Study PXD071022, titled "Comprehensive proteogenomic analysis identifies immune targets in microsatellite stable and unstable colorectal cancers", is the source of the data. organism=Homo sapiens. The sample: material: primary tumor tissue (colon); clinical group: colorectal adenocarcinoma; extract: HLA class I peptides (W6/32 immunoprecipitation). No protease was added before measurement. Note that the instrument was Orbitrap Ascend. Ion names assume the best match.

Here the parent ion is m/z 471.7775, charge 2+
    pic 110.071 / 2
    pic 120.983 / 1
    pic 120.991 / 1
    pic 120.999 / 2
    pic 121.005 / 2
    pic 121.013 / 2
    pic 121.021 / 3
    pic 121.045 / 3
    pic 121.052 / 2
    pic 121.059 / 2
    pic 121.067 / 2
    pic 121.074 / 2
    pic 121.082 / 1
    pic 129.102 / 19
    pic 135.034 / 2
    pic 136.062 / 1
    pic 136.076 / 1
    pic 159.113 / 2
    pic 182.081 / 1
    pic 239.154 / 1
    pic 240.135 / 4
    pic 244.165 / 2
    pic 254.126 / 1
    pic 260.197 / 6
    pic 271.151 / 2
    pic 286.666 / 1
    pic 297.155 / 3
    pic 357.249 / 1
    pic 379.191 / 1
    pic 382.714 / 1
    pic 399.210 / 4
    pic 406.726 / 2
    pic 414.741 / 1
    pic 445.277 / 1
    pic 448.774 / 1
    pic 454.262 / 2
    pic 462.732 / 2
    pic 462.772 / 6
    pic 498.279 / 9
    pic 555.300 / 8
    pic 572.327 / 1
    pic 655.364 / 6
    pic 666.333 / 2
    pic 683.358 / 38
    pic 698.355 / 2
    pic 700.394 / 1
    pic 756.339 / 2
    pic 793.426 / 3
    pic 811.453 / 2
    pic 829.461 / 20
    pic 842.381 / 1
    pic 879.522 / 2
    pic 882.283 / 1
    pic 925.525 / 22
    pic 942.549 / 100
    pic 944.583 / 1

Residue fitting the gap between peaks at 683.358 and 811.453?
The gap amounts to 128.095; the matching residue is lysine (K) at residue mass 128.095.

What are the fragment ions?
y2 +KL (260.20) | y4 +GQ (445.28) | b2 +NR (271.15) | b3 +Q (399.21) | b4 +V (498.28) | b5 +G (555.30) | b6 +Q (683.36) | b7 +K (811.45) | b2-NH3 (254.13) | b6-NH3 (666.33) | a6 (655.36) | prec-H2O^2 (462.77) | prec (942.55)

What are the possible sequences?
NRQVGQKL (prob. 0.99)

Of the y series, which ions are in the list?
y2 and y4.

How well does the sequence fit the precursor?
By calculation the m/z is 471.7776, which means an error of -0.2 ppm.

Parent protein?
Peroxisomal ATPase PEX1 (PEX1, O43933), residues 77 to 84.

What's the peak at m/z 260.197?
The ion observed at m/z 260.197 is y2. It represents the last 2 residues (KL), charge 1+.